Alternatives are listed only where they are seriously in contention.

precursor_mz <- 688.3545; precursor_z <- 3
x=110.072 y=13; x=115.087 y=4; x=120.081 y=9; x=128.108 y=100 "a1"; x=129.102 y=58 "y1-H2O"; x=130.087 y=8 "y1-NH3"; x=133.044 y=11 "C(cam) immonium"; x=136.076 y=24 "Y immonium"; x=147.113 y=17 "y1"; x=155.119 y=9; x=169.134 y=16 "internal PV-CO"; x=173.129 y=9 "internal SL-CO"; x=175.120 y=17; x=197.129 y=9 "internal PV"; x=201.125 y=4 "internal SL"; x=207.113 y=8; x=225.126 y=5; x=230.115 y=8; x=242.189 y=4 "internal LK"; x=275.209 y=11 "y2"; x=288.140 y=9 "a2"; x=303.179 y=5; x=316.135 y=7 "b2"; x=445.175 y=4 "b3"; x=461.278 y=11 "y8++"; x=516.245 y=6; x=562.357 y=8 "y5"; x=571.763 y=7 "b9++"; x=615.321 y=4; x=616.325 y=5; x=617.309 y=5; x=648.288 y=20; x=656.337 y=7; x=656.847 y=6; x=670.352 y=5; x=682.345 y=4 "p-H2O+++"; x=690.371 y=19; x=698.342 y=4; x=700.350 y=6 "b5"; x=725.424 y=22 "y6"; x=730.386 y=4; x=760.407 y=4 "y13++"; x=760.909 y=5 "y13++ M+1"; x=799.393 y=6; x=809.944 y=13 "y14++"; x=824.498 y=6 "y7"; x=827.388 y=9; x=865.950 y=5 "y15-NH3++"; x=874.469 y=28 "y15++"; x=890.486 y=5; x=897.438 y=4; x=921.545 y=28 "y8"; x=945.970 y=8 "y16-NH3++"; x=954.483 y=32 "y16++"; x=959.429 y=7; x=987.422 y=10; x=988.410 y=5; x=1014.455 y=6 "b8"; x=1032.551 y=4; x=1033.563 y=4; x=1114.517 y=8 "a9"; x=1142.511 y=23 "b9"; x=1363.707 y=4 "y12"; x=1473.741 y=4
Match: [+42.0106]-IC[+57.0215]EVRPC[+57.0215]GQPVYSSLKK, good
Molecular formula: C89H147N25O27S2
Share of listed intensity explained: 70%
From protein: CCN family member 1 (CCN1, O00622)
Observed mass: 2062.042 Da

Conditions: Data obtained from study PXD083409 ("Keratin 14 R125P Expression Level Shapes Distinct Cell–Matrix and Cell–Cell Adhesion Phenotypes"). Derived from Homo sapiens. Sample conditions: material: integrin adhesion complexes from keratinocytes; time: 72 h culture; extract: DTBP-crosslinked integrin adhesion complex isolation, in-gel trypsin digestion. The digestion used trypsin. Which instrument? Q Exactive HF.